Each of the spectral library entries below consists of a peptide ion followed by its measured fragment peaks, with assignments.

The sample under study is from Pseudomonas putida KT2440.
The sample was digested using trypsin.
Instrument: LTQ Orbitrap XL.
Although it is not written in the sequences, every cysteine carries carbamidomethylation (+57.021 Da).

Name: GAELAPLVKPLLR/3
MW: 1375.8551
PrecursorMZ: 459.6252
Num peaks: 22
101.071 62 a2
102.055 20 imm E
120.081 29
129.066 47 b2
129.102 18
175.119 13 y1
183.148 17 int. PL-CO
191.118 18
211.143 19 int. PL
215.138 11
219.112 8
258.108 7 b3
312.550 8
468.322 100 y8^2
498.339 35 y4
503.841 33 y9^2
602.340 17
626.432 19 y5
701.409 13
725.501 27 y6
838.588 3 y7
935.641 19 y8
Posterior probability: 99%